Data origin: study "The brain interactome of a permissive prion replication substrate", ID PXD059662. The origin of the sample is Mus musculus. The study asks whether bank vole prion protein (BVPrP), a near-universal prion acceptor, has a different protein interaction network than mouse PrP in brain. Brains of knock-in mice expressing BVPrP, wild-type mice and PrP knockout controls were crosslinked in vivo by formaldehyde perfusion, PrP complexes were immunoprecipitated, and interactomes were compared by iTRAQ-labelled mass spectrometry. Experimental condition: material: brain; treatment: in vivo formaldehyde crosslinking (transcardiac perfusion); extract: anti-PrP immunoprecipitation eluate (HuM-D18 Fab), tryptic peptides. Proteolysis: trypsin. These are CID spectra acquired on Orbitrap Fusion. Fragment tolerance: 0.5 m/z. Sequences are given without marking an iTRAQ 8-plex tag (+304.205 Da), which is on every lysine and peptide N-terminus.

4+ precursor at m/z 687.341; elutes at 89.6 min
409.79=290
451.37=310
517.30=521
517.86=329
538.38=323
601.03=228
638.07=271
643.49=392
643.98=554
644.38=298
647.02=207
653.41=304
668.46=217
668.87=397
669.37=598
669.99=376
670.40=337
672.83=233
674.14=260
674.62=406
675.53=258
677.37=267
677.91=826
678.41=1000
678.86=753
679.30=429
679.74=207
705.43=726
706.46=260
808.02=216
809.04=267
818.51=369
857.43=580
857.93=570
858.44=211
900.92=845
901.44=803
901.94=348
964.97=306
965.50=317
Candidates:
1. VDN[+0.9840]ALQSGN[+0.9840]SQESVTEQDSK (low, 40%)
2. VDN[+0.9840]ALQSGNSQESVTEQ[+0.9840]DSK (very low, 15%)
3. VDN[+0.9840]ALQSGNSQ[+0.9840]ESVTEQDSK (very low, 15%)
4. VDN[+0.9840]ALQ[+0.9840]SGNSQESVTEQDSK (very low, 10%)
These differ only in where the modification sits.
Labelled peaks for the leading candidate: {"b5^2+": 409.79, "y1": 451.37, "y2": 538.38, "b10-H2O^2+": 638.07, "b10^2+": 647.02, "y3": 653.41, "a4": 677.37, "b4": 705.43, "b4 13C": 706.46, "b5": 818.51, "y13^2+": 857.43, "y14^2+": 900.92, "y15^2+": 964.97}